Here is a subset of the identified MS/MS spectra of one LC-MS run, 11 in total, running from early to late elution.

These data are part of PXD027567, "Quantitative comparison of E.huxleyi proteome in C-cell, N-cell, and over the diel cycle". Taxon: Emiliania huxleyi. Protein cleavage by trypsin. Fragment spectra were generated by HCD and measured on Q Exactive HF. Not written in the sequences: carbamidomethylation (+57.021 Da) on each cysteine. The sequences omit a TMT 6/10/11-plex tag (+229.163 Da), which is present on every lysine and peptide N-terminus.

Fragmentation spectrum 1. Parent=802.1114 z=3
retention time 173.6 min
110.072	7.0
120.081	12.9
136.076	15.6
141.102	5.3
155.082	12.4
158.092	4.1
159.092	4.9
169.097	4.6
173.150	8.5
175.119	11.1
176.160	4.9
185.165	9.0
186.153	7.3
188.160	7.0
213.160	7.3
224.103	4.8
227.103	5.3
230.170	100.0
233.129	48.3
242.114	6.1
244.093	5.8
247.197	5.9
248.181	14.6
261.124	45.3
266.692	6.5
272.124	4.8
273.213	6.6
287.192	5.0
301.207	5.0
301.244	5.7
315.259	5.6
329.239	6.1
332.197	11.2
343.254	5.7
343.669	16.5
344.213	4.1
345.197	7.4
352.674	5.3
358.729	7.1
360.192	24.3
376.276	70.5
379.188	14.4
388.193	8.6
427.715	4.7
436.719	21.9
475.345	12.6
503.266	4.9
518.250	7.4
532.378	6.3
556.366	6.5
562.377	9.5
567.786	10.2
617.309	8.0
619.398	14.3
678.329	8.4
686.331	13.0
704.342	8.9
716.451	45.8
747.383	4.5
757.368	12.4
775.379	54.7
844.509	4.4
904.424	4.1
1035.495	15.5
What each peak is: 136.076: imm Y; 224.103: PGS-H2O internal; 230.170: tag ion; 242.114: PGS internal; 244.093: DGA internal; 272.124: VDG internal; 345.197: b1; 358.729: y5(2+); 360.192: PYV internal; 376.276: y1; 475.345: y2; 503.266: b3; 562.377: y3; 617.309: b4; 619.398: y4; 686.331: b5-H2O; 704.342: b5; 716.451: y5; 747.383: a6; 757.368: b6-H2O; 775.379: b6; 844.509: y7; 1035.495: b8
Best candidate: DSANSAPYVLVVDGAPGSVK
Reliability: confident
Alternatives: none
Residues the ladder does not order: S2-A3, P7-Y8, V9-D13, G14-A15

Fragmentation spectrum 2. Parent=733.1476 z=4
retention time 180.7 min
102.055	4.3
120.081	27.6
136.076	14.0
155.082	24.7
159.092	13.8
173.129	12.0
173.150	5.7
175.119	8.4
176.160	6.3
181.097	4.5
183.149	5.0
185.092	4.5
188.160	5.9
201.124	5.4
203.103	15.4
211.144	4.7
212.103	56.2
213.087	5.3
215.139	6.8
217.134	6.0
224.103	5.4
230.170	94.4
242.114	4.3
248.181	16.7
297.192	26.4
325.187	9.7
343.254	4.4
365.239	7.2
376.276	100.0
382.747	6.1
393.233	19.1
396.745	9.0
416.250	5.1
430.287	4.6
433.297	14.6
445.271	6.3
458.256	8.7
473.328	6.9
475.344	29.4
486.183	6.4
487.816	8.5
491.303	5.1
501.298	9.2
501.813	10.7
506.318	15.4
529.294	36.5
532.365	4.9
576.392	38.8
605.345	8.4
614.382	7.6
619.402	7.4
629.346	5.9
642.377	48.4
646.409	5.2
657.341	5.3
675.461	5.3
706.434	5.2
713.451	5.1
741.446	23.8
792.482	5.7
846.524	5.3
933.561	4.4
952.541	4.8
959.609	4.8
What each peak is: 102.055: imm E; 212.103: PGG internal; 224.103: PGS-H2O internal; 230.170: tag ion; 242.114: PGS internal; 325.187: PGGL internal; 376.276: y1; 458.256: b3; 475.344: y2; 486.183: PGSED internal; 501.298: a4; 529.294: b4; 576.392: y3; 614.382: a5; 642.377: b5; 675.461: y4; 713.451: a6; 741.446: b6; 952.541: b9
Best candidate: GNGALVPGGLPGSEDSLEDGTTVTVK isolated at M+1
Reliability: probable
Alternatives: none
Residues the ladder does not order: G1-G3, P7-G9, L10-T22

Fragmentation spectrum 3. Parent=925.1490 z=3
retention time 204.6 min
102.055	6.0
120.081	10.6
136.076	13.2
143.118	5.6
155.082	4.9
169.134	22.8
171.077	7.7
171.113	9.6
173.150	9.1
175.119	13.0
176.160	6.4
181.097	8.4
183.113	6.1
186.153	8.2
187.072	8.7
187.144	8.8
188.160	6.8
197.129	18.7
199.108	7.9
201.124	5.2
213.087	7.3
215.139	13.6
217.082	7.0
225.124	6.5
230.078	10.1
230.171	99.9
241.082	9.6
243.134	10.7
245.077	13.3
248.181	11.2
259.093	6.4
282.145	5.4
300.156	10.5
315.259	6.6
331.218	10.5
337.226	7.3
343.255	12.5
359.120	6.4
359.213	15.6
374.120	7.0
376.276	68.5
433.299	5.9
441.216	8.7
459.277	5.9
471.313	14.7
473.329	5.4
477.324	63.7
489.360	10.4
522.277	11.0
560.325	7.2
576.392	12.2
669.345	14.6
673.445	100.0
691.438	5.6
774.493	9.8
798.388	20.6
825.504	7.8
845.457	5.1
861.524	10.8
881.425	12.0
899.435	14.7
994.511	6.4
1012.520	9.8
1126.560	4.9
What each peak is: 102.055: imm E; 120.081: imm F; 136.076: imm Y; 143.118: GL-CO internal; 169.134: PV-CO internal; 171.113: GL internal; 181.097: TP-H2O internal; 183.113: LS-H2O internal; 187.072: EG internal; 187.144: TL-CO internal; 197.129: PV internal; 199.108: TP internal; 201.124: LS internal; 215.139: TL internal; 217.082: DE-CO internal; 225.124: EI-H2O internal; 230.078: ND internal; 230.171: tag ion; 241.082: EE-H2O internal; 243.134: EI internal; 245.077: DE internal; 259.093: EE internal; 282.145: IEG-H2O internal; 300.156: IEG internal; 331.218: a1; 337.226: y4(2+); 359.120: NDE internal; 359.213: b1; 374.120: DEE internal; 376.276: y1; 477.324: y2; 522.277: b2; 576.392: y3; 669.345: b3; 673.445: y4; 774.493: y5; 798.388: b4; 861.524: y6; 881.425: b5-H2O; 899.435: b5; 994.511: b6-H2O; 1012.520: b6; 1126.560: b7
Best candidate: EYFETLNDEEIEGLSTPVTK isolated at M+1
Reliability: confident
Alternatives: none
Residues the ladder does not order: D8-L14

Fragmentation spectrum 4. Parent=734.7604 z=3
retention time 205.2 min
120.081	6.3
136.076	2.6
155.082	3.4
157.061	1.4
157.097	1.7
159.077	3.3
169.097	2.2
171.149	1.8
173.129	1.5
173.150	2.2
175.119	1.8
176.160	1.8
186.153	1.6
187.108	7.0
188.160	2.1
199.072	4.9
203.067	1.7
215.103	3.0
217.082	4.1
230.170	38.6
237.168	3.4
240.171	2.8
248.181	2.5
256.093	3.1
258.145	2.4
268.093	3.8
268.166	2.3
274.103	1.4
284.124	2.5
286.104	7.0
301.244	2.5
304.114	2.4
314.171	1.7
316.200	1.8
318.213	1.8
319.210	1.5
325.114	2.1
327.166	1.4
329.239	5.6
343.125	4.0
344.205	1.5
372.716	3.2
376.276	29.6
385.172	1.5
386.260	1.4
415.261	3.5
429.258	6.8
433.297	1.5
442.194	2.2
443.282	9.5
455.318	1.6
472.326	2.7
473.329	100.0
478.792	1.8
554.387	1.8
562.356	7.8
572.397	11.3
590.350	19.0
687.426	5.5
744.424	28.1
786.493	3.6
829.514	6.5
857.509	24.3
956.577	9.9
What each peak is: 120.081: imm F; 155.082: PG internal; 157.097: GV internal; 159.077: TG internal; 169.097: VS-H2O internal; 187.108: VS internal; 199.072: DT-H2O internal; 203.067: SD internal; 215.103: VD internal; 217.082: DT internal; 230.170: tag ion; 237.168: y2(2+); 256.093: DTG-H2O internal; 258.145: TGV internal; 268.166: PGI internal; 274.103: DTG internal; 286.104: SDT-H2O internal; 301.244: a1; 304.114: SDT internal; 314.171: VVD internal; 329.239: b1; 376.276: y1; 443.282: b2; 455.318: y2-H2O; 473.329: y2; 554.387: y3-H2O; 562.356: a3; 572.397: y3; 590.350: b3; 687.426: y4; 744.424: b5; 786.493: y5; 829.514: a6; 857.509: b6; 956.577: b7
Best candidate: VNFPGIVSDTGVVDVPK isolated at M+1
Reliability: confident
Alternatives: none
Residues the ladder does not order: P4-G5, S8-V12

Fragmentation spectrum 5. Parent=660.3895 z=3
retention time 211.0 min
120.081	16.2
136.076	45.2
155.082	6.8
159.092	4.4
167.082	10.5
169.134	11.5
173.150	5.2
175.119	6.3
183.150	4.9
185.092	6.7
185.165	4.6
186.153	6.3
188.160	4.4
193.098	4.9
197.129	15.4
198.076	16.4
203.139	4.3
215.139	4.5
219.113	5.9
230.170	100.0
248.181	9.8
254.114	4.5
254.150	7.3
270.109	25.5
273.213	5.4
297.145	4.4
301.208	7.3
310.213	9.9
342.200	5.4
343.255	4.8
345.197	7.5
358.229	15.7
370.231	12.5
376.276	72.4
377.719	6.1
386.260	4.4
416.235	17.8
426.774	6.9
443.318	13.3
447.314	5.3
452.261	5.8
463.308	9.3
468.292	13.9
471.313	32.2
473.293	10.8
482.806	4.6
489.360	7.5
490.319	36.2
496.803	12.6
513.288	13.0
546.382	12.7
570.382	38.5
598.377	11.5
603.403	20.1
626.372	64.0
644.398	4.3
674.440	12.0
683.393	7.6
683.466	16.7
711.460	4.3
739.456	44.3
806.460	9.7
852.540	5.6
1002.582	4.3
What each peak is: 136.076: imm Y; 230.170: tag ion; 345.197: b1; 376.276: y1; 416.235: b2; 473.293: y2-NH3; 490.319: y2; 513.288: b3; 598.377: a4; 603.403: y3; 626.372: b4; 674.440: y4; 711.460: a5; 739.456: b5; 852.540: b6
Best candidate: DAPIILTGYMALNK isolated at M+1
Reliability: confident
Alternatives: none
Residues the ladder does not order: T7-M10

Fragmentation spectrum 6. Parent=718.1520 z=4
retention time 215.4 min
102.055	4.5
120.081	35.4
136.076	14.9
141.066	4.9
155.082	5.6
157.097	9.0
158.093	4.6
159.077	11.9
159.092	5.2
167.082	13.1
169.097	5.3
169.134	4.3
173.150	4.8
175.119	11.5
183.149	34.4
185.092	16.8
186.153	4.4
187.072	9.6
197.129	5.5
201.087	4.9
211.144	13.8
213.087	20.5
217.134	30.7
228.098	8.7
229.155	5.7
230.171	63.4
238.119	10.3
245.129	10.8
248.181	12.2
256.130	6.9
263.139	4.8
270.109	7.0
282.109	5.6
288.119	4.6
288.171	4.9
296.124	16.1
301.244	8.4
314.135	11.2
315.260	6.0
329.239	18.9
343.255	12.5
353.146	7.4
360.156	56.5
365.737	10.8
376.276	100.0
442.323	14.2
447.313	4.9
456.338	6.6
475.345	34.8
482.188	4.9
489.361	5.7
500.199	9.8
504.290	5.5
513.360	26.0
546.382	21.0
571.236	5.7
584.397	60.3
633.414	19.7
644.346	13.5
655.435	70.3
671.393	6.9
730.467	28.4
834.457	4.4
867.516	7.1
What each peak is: 102.055: imm E; 120.081: imm F; 141.066: TG-H2O internal; 157.097: PS-CO internal; 159.077: TG internal; 167.082: PS-H2O internal; 169.097: AP internal; 169.134: VP-CO internal; 183.149: PL-CO internal; 185.092: PS internal; 187.072: GE internal; 197.129: VP internal; 201.087: EA internal; 211.144: PL internal; 213.087: PD internal; 217.134: PF-CO internal; 230.171: tag ion; 238.119: PSA-H2O internal; 245.129: PF internal; 256.130: PSA internal; 270.109: TGE-H2O internal; 288.119: TGE internal; 296.124: PDT-H2O internal; 301.244: a1; 314.135: PDT internal; 329.239: b1; 360.156: PFD internal; 365.737: y5(2+); 376.276: y1; 442.323: b2; 475.345: y2; 500.199: PDTGE internal; 513.360: b3; 546.382: y3; 571.236: PDTGEA internal; 584.397: b4; 633.414: y4; 655.435: b5; 730.467: y5; 867.516: b7
Best candidate: VLAAAPDTGEASGTVPLPFDPSAVK isolated at M+1
Reliability: probable
Alternatives: none
Residues the ladder does not order: P6-D7, T8-D20

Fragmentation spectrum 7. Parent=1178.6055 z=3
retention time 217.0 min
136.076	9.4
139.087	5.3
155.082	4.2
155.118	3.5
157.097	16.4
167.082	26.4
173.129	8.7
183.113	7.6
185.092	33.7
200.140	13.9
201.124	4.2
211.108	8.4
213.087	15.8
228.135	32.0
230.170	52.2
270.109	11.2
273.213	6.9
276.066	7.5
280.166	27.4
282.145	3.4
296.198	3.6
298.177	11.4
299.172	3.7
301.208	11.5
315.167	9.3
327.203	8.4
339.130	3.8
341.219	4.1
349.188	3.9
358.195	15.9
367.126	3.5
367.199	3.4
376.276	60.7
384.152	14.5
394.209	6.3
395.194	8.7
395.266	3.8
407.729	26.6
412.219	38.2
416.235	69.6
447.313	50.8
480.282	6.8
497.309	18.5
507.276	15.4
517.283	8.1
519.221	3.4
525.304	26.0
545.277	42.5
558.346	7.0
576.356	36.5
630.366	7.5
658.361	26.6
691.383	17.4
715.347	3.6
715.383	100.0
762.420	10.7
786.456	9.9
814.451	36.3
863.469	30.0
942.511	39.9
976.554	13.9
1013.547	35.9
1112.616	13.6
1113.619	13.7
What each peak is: 136.076: imm Y; 157.097: GV internal; 167.082: PS-H2O internal; 173.129: SL-CO internal; 183.113: SL-H2O internal; 185.092: PS internal; 200.140: VQ-CO internal; 201.124: SL internal; 213.087: DP internal; 228.135: VQ internal; 230.170: tag ion; 270.109: PDG internal; 273.213: a1; 276.066: CD internal; 280.166: y3-NH3(2+); 298.177: PSL internal; 299.172: VQA internal; 301.208: b1; 315.167: SLN internal; 327.203: NLV internal; 341.219: LNL internal; 376.276: y1; 384.152: PDGN internal; 412.219: PSLN internal; 416.235: b2; 447.313: y2; 517.283: a3; 525.304: PSLNL internal; 545.277: b3; 558.346: y3-H2O; 576.356: y3; 630.366: a4; 658.361: b4; 691.383: y4; 715.383: b5; 762.420: y5; 786.456: a6; 814.451: b6; 863.469: y6; 942.511: b7; 976.554: y7; 1013.547: b8; 1112.616: b9; 1113.619: b9 M+1
Best candidate: ADELGVQAVPSLNLVCDPDGNYITADEAK isolated at M+1
Reliability: confident
Alternatives: none
Residues the ladder does not order: P10-Y22

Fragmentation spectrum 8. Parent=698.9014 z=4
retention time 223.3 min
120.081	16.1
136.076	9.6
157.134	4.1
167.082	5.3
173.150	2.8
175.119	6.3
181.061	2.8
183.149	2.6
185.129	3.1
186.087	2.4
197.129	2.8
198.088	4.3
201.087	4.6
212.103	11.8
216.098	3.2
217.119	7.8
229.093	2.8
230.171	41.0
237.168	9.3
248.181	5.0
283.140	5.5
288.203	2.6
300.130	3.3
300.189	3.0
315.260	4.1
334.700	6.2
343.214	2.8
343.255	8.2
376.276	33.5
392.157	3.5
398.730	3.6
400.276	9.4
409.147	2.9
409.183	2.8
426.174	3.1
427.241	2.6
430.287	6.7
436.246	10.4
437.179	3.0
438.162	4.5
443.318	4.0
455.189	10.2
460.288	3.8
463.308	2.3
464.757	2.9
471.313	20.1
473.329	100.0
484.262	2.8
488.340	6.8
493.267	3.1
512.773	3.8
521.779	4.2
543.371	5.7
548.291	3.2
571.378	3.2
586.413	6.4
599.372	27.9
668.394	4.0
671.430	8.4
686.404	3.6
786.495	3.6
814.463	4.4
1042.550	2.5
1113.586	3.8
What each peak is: 157.134: AI-CO internal; 185.129: AI internal; 186.087: QG internal; 197.129: VP internal; 198.088: QS-H2O internal; 201.087: AE internal; 212.103: PN internal; 216.098: QS internal; 229.093: GGGG internal; 230.171: tag ion; 237.168: y2(2+); 283.140: PNA internal; 300.130: QGGG internal; 315.260: a1; 343.255: b1; 376.276: y1; 400.276: b2; 443.318: a3; 455.189: PNAGD internal; 471.313: b3; 473.329: y2; 571.378: a4; 586.413: y3; 599.372: b4; 668.394: b5-H2O; 686.404: b5; 786.495: y5; 814.463: b6; 1042.550: b10; 1113.586: b11
Best candidate: LGAQSQGGGGAIVPNAGDLLAELPK isolated at M+1
Reliability: confident
Alternatives: none
Residues the ladder does not order: I12-L20, A21-E22

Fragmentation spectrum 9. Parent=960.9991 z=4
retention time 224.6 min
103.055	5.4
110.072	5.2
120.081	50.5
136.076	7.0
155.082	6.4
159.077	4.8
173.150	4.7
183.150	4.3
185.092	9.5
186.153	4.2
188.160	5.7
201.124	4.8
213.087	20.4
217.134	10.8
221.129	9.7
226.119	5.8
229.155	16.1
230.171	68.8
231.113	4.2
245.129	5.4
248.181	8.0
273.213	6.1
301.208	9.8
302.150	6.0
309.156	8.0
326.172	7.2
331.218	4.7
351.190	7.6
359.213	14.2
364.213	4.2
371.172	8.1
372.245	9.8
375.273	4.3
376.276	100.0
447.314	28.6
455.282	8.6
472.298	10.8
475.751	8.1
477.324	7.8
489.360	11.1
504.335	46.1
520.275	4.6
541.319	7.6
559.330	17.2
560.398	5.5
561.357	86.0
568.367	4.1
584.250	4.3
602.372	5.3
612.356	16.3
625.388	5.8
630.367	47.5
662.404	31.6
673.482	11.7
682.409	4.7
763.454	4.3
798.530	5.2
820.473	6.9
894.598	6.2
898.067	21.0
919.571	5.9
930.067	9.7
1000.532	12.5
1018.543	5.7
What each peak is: 110.072: imm H; 120.081: imm F; 159.077: SA internal; 185.092: PD-CO internal; 201.124: IS internal; 213.087: PD internal; 217.134: PF-CO internal; 230.171: tag ion; 245.129: PF internal; 302.150: PFG internal; 326.172: LPD internal; 331.218: a1; 359.213: b1; 376.276: y1; 447.314: y2; 472.298: b2; 504.335: y3; 541.319: b3-H2O; 559.330: b3; 561.357: y4; 602.372: a4; 612.356: b4-H2O; 630.367: b4; 662.404: y5; 763.454: y6; 820.473: y7; 1000.532: b8-H2O; 1018.543: b8
Best candidate: EISAPFGSLPDLSQTDASHDIVFTFNGTTGGAK isolated at M+2
Reliability: probable
Alternatives: none
Residues the ladder does not order: P5-S8, L9-N26

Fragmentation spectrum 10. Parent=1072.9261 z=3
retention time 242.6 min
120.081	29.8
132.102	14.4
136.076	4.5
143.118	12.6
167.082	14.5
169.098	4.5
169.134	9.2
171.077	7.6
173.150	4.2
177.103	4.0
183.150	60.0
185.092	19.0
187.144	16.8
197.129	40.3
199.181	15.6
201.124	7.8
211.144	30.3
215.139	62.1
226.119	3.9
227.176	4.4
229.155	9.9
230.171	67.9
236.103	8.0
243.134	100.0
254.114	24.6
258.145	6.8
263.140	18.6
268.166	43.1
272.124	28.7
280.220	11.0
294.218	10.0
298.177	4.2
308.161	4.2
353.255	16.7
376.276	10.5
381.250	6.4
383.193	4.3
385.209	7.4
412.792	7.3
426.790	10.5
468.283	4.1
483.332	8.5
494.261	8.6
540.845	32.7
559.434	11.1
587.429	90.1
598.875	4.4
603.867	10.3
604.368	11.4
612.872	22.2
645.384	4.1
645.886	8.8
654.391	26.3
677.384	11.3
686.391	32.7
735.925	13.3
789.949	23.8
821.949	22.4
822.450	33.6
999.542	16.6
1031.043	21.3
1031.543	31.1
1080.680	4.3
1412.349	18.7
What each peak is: 120.081: imm F; 132.102: y1; 230.171: tag ion; 243.134: y2-H2O; 258.145: GIS internal; 268.166: PLG internal; 272.124: VGD internal; 294.218: b1(2+); 381.250: PLGI internal; 383.193: DPLG internal; 426.790: b4(2+); 468.283: PLGIS internal; 483.332: b5(2+); 494.261: PPALD internal; 540.845: b6(2+); 559.434: a1; 587.429: b1; 603.867: b8-H2O(2+); 604.368: b8-H2O(2+) M+1; 612.872: b8(2+); 677.384: b9-H2O(2+); 686.391: b9(2+); 735.925: b10(2+); 821.949: b12(2+); 822.450: b12(2+) M+1; 1031.043: b16(2+); 1031.543: b16(2+) M+1; 1080.680: b6
Best candidate: KPPALDGSM(ox)VGDVGFDPLGISTTIIEL
Reliability: probable
Alternatives: none
Residues the ladder does not order: P2-A4, G7-S8, G11-D12, V13-D16, P17-E26

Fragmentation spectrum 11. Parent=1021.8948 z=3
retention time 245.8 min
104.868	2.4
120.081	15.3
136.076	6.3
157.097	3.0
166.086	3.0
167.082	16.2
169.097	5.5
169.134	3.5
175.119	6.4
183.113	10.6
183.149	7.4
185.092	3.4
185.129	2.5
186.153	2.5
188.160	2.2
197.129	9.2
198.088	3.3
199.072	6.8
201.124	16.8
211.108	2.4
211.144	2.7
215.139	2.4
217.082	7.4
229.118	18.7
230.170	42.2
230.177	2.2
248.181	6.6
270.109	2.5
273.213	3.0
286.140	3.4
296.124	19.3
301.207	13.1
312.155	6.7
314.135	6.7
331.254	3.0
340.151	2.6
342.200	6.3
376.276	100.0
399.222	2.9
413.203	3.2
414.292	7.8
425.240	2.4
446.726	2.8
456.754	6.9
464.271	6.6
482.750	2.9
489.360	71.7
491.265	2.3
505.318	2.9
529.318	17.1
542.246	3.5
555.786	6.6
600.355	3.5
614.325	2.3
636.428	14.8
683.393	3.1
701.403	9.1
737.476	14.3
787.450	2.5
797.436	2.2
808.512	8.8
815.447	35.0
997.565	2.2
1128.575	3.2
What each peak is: 120.081: imm F; 157.097: PS-CO internal; 167.082: PS-H2O internal; 185.092: PS internal; 185.129: LA internal; 197.129: TL-H2O internal; 199.072: SE-H2O internal; 201.124: LD-CO internal; 215.139: TL internal; 217.082: SE internal; 229.118: LD internal; 230.170: tag ion; 273.213: a1; 296.124: PSE-H2O internal; 301.207: b1; 314.135: PSE internal; 342.200: VEI internal; 376.276: y1; 413.203: PSEV internal; 414.292: b2; 489.360: y2; 529.318: b3; 542.246: PSEVE internal; 600.355: b4; 636.428: y3; 683.393: y10(2+); 701.403: b5; 737.476: y4; 787.450: a6; 808.512: y5; 815.447: b6; 1128.575: b9
Best candidate: ALDATNPSEVEIDIDTLDLATFLK isolated at M+1
Reliability: confident
Alternatives: none
Residues the ladder does not order: P7-E9, V10-I14, D15-L19